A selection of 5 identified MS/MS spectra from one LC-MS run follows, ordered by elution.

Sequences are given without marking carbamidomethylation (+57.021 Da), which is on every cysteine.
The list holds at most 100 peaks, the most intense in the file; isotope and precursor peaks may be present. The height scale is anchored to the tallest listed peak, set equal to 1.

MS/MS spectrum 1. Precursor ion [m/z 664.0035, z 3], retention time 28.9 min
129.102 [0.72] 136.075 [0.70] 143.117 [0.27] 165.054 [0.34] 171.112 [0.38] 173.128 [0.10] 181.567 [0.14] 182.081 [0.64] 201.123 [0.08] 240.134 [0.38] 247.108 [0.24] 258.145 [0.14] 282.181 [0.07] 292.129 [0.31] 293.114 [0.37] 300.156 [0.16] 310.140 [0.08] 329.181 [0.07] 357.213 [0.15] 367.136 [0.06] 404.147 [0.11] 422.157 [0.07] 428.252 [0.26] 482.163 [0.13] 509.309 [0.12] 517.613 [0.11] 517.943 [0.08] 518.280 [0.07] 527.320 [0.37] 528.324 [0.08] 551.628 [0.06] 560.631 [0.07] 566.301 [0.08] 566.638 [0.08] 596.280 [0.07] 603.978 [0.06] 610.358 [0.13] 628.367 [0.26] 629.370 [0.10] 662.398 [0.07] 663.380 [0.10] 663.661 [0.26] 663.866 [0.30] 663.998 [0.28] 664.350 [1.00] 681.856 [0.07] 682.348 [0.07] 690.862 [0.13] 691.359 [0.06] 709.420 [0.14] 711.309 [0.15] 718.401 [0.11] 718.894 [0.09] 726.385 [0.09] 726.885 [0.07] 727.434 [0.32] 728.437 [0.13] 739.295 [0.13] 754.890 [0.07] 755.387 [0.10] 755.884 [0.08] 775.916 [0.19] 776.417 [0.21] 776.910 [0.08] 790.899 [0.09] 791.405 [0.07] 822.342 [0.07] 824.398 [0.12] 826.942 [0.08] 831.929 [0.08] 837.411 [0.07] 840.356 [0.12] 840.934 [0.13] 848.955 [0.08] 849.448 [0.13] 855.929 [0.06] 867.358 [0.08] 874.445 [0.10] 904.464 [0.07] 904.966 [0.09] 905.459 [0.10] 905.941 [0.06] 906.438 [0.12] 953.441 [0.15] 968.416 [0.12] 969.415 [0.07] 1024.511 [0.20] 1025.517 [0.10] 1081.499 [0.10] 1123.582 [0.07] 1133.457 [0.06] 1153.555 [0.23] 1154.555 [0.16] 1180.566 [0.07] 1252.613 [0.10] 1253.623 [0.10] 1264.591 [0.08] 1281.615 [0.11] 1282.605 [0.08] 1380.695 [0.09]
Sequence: VAEKVTVITKHNDDEQY picked at isotope +1 (near certain)
Assigned peaks:
- 136.075: Imm-Y
- 143.117: a2
- 171.112: b2
- 182.081: y1
- 292.129: y2-18
- 293.114: y2-17
- 300.156: b3
- 310.140: y2
- 329.181: AEK internal
- 357.213: EKV internal
- 367.136: HND internal
- 422.157: y3-17
- 428.252: b4
- 482.163: HNDD internal
- 509.309: b5-18
- 527.320: b5
- 528.324: b5 isotope
- 610.358: b6-18
- 628.367: b6
- 629.370: b6 isotope
- 709.420: b7-18
- 718.401: b13^2+
- 727.434: b7
- 728.437: b7 isotope
- 775.916: b14^2+
- 776.417: b14^2+ isotope
- 831.929: b15-17^2+
- 904.464: b16^2+
- 904.966: b16^2+ isotope

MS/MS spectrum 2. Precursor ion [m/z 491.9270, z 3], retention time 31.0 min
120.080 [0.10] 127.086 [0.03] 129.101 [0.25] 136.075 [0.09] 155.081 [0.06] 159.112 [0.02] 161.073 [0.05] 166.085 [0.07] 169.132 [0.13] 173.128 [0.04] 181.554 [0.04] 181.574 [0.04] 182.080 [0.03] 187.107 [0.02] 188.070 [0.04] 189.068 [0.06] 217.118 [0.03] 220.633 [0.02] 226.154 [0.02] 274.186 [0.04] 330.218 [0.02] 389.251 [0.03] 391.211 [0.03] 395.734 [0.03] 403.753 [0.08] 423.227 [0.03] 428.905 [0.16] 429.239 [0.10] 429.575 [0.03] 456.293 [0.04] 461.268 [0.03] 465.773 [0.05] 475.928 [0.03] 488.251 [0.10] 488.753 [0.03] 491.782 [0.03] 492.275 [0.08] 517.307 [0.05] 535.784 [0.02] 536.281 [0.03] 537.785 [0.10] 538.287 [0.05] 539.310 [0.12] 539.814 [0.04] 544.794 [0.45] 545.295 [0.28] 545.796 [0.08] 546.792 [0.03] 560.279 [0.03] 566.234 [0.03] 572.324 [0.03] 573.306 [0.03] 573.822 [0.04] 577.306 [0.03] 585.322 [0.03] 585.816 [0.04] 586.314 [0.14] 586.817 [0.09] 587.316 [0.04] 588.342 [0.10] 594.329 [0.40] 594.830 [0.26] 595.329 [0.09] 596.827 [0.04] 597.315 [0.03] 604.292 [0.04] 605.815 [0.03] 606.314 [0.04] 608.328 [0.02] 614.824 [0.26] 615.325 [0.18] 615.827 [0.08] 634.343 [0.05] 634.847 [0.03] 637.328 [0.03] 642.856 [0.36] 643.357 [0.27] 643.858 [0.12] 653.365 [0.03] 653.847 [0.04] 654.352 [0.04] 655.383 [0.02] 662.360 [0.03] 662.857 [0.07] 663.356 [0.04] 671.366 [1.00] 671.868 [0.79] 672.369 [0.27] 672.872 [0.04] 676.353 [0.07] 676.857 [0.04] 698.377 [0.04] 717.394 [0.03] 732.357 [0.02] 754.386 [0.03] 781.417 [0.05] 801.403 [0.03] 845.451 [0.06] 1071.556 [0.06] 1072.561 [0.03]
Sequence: MGPVSRQEAQTRL picked at isotope +1 (near certain)
Assigned peaks:
- 127.086: GP-28 internal
- 155.081: GP internal
- 159.112: VS-28 internal
- 161.073: a2
- 187.107: VS internal
- 189.068: b2
- 389.251: y3
- 423.227: y7^2+
- 428.905: y11^3+
- 429.239: y11^3+ isotope
- 429.575: y11^3+ 2nd isotope
- 517.307: y4
- 535.784: y9-18^2+
- 536.281: y9-17^2+
- 544.794: y9^2+
- 545.295: y9^2+ isotope
- 545.796: y9^2+ 2nd isotope
- 585.322: y10-18^2+
- 585.816: y10-17^2+
- 586.314: y10-17^2+ isotope
- 586.817: y10-17^2+ 2nd isotope
- 587.316: y10-17^2+ 3rd isotope
- 588.342: y5
- 594.329: y10^2+
- 594.830: y10^2+ isotope
- 595.329: y10^2+ 2nd isotope
- 634.343: y11-17^2+
- 634.847: y11-17^2+ isotope
- 642.856: y11^2+
- 643.357: y11^2+ isotope
- 643.858: y11^2+ 2nd isotope
- 662.360: y12-18^2+
- 662.857: y12-17^2+
- 663.356: y12-17^2+ isotope
- 671.366: y12^2+
- 671.868: y12^2+ isotope
- 672.369: y12^2+ 2nd isotope
- 672.872: y12^2+ 3rd isotope
- 717.394: y6
- 845.451: y7
- 1071.556: y9-17
- 1072.561: y9-17 isotope

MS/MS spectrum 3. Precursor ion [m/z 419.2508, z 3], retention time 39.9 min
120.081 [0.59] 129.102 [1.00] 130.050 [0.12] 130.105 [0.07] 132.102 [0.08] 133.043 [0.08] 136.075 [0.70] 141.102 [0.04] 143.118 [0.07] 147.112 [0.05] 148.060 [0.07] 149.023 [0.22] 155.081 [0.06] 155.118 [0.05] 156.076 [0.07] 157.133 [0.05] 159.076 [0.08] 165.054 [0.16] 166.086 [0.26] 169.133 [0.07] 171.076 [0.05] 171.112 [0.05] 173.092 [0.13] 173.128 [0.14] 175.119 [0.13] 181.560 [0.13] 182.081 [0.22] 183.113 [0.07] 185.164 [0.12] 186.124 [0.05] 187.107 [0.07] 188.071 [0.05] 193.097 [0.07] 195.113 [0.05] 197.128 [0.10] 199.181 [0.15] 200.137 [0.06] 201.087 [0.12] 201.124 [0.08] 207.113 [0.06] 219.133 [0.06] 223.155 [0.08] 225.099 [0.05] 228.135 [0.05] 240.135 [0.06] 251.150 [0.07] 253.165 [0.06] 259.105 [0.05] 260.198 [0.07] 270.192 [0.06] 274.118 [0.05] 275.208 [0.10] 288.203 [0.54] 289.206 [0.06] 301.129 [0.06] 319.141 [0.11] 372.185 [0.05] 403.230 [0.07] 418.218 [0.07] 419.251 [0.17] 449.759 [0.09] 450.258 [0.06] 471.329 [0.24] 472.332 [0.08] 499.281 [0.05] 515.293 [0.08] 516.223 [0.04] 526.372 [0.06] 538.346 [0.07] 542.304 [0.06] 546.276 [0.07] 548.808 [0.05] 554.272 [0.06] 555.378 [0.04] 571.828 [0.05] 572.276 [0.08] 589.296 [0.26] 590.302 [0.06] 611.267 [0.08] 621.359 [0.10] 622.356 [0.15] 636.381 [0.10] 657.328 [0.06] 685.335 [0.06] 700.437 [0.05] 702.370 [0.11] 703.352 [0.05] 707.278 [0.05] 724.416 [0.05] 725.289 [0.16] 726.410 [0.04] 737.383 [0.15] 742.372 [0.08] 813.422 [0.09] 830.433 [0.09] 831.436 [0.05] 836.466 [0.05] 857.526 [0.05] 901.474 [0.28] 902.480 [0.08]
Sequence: IIKAQLGEDIR (near certain)
Assigned peaks:
- 169.133: b3-18^2+
- 175.119: y1
- 199.181: a2
- 270.192: y2-18
- 288.203: y2
- 289.206: y2 isotope
- 403.230: y3
- 419.251: precursor^3+
- 515.293: y9^2+
- 571.828: y10^2+
- 572.276: y5-17
- 589.296: y5
- 590.302: y5 isotope
- 702.370: y6
- 813.422: y7-17
- 830.433: y7
- 831.436: y7 isotope
- 901.474: y8
- 902.480: y8 isotope

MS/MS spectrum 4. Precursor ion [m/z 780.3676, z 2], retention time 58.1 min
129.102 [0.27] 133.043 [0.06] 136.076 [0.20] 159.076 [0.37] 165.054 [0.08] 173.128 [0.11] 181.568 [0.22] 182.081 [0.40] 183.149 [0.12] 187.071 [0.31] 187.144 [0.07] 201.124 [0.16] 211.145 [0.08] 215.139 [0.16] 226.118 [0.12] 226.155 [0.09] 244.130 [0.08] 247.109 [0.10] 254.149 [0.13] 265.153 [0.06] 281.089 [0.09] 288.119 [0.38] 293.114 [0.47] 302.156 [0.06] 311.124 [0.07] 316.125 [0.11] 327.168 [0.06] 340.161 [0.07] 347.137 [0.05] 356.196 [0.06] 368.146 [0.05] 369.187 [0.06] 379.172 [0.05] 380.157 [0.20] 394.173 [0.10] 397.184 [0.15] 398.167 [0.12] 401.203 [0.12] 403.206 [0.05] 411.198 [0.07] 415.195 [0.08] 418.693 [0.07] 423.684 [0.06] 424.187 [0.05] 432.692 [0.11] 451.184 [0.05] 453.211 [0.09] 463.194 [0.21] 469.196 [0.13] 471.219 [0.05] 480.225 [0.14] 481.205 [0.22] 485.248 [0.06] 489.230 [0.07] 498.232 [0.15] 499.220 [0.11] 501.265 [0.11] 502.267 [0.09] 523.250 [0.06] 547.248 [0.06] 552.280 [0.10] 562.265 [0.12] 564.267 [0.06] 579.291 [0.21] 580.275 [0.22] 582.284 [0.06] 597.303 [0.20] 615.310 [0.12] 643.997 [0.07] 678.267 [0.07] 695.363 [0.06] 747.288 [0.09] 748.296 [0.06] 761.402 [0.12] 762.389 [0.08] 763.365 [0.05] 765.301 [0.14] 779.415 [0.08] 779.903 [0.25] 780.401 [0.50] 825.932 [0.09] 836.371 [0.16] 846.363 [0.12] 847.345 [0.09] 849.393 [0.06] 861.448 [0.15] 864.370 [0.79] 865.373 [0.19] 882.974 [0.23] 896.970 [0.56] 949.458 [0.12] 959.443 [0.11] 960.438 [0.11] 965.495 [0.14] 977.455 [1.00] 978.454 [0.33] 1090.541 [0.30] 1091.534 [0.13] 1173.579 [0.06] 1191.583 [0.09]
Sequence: KCQTCSVILTGEY picked at isotope +1 (near certain)
Assigned peaks:
- 133.043: Imm-C(cam)
- 136.076: Imm-Y
- 182.081: y1
- 288.119: TGE internal
- 293.114: y2-18
- 311.124: y2
- 347.137: CSV internal
- 368.146: y3
- 401.203: LTGE internal
- 423.684: b7-18^2+
- 424.187: b7-18^2+ isotope
- 432.692: b7^2+
- 451.184: y4-18
- 469.196: y4
- 480.225: b8-18^2+
- 489.230: b8^2+
- 564.267: y5-18
- 582.284: y5
- 678.267: b5
- 695.363: y6
- 747.288: b6-18
- 748.296: b6-18 isotope
- 765.301: b6
- 836.371: a7
- 846.363: b7-18
- 847.345: b7-17
- 864.370: b7
- 865.373: b7 isotope
- 949.458: a8
- 959.443: b8-18
- 960.438: b8-18 isotope
- 977.455: b8
- 978.454: b8 isotope
- 1090.541: b9
- 1173.579: b10-18
- 1191.583: b10

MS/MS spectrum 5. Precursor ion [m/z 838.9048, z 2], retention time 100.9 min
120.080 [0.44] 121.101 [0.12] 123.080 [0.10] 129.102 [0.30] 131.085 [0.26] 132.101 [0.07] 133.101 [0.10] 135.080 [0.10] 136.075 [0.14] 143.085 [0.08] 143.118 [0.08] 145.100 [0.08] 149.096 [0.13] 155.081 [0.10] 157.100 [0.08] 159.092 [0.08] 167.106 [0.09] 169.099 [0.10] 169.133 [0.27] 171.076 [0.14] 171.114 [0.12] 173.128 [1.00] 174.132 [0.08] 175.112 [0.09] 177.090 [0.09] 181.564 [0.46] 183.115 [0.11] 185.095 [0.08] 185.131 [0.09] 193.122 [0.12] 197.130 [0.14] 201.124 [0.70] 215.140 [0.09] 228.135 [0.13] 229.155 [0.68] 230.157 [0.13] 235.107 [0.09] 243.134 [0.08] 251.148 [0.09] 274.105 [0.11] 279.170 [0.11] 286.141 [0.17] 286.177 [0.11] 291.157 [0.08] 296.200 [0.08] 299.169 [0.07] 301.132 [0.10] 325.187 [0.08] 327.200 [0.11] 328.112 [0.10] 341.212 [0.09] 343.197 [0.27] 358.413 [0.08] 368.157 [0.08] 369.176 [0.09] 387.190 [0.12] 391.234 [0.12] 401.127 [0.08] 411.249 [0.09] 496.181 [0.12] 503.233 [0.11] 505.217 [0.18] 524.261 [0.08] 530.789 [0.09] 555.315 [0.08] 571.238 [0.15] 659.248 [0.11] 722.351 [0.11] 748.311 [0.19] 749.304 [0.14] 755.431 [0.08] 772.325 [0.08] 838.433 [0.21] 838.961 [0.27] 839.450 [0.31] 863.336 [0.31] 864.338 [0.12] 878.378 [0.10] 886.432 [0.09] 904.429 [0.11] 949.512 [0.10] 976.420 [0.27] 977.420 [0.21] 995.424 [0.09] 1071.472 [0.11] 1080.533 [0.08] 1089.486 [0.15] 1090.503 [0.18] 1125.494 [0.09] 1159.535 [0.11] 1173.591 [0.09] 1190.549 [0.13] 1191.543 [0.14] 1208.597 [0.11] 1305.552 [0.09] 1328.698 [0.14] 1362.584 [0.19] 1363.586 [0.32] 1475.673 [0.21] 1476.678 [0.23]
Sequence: TVLGDTLIDGGEHYW picked at isotope +1 (near certain)
Assigned peaks:
- 136.075: Imm-Y
- 159.092: Imm-W
- 173.128: a2
- 174.132: a2 isotope
- 183.115: b2-18
- 201.124: b2
- 274.105: GDT internal
- 286.141: LGD internal
- 296.200: b3-18
- 368.157: y2
- 387.190: LGDT internal
- 505.217: y3
- 748.311: y6
- 863.336: y7
- 864.338: y7 isotope
- 976.420: y8
- 977.420: y8 isotope
- 1071.472: y9-18
- 1089.486: y9
- 1190.549: y10
- 1191.543: y10 isotope
- 1305.552: y11
- 1362.584: y12
- 1363.586: y12 isotope
- 1475.673: y13
- 1476.678: y13 isotope

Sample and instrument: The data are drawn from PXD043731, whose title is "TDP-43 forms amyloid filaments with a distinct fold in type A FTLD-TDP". Origin (species): Homo sapiens. Proteins were digested with chymotrypsin. The instrument was Orbitrap Eclipse, and the fragmentation method was HCD.